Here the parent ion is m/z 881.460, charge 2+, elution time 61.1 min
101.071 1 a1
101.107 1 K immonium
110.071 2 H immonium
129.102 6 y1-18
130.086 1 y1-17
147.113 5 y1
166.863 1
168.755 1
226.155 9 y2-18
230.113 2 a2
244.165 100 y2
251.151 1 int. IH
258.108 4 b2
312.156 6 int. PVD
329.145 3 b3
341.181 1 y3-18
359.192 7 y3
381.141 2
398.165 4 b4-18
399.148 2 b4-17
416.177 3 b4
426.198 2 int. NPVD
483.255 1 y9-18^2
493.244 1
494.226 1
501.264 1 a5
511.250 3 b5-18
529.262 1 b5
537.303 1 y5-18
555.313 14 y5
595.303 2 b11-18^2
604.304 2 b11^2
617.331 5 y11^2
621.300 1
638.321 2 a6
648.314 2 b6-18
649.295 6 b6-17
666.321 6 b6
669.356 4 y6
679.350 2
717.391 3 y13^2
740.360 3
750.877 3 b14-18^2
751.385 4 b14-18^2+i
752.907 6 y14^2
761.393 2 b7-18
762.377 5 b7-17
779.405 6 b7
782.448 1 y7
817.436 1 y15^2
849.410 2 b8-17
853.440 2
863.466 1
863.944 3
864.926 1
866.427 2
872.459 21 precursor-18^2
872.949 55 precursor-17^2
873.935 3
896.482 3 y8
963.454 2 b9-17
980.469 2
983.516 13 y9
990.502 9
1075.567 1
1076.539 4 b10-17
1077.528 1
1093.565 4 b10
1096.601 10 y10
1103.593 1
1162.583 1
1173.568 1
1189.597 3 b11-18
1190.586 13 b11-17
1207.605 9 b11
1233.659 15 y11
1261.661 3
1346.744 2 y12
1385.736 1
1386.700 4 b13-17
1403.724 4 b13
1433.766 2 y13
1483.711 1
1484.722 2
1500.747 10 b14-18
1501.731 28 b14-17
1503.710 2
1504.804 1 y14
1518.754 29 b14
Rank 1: QEASIHISNLNPVDPK
Est. probability: 50%
Not ruled out: QEASIHLSNLNPVDPK (50%)
The I/L forms fit the peaks equally well.
Observed mass: 1760.905 Da

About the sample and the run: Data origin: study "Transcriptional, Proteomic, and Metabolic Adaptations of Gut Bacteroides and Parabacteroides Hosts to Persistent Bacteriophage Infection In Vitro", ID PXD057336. Cleaved with trypsin. Peptides were fragmented with HCD and the spectra were recorded on Orbitrap Exploris 480.